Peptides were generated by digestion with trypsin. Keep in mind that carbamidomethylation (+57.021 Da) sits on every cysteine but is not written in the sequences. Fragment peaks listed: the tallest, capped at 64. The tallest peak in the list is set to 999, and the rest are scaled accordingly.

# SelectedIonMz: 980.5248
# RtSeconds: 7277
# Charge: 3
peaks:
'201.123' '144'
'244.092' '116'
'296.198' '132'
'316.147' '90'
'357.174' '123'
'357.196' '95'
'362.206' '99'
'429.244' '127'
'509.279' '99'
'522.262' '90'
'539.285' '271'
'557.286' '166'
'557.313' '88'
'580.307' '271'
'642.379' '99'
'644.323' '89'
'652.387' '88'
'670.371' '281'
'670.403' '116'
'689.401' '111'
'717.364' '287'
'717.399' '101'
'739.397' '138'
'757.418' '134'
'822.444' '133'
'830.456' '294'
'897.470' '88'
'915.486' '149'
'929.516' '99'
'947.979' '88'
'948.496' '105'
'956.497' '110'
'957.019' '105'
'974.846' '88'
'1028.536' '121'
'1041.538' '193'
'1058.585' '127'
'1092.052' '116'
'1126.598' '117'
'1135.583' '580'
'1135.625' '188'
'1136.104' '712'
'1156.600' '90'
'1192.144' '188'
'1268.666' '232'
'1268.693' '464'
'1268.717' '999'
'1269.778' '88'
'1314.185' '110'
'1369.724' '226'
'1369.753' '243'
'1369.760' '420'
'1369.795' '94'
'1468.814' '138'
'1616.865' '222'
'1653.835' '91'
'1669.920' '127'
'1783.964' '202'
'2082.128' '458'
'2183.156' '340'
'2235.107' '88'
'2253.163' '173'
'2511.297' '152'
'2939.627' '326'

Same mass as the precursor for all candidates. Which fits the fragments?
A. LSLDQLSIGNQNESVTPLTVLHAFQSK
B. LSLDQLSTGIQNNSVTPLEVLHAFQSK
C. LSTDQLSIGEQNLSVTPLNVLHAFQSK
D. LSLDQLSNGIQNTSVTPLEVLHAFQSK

B - LSLDQLSTGIQNNSVTPLEVLHAFQSK.

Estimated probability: 99%
Explained peaks:
| m/z | ion |
|---|---|
| 362.206 | y3 |
| 509.279 | y4 |
| 580.307 | y5 |
| 717.364 | y6 |
| 830.456 | y7 |
| 929.516 | y8 |
| 1268.693 | y11 |
| 1369.753 | y12 |
| 1468.814 | y13 |
| 1669.920 | y15 |
| 1783.964 | y16 |
| 956.497 | y17^2+ |
| 2082.128 | y19 |
| 1041.538 | y19^2+ |
| 2183.156 | y20 |
| 1135.583 | y21^2+ |
| 1192.144 | y22^2+ |
| 2511.297 | y23 |
| 201.123 | b2 |
| 557.286 | b5 |
| 670.371 | b6 |
| 757.418 | b7 |
| 915.486 | b9 |
| 1156.600 | b11 |
| 947.979 | y17-17^2+ |
| 2253.163 | y21-17 |
| 1126.598 | y21-18^2+ |
| 296.198 | b3-18 |
| 539.285 | b5-18 |
| 739.397 | b7-18 |
| 897.470 | b9-18 |
| 1653.835 | b16-18 |
| 642.379 | a6 |
| 974.846 | precursor-17^3+ |
| 244.092 | internal-DQ |
| 357.174 | internal-LDQ |
| 689.401 | internal-PLEVLH |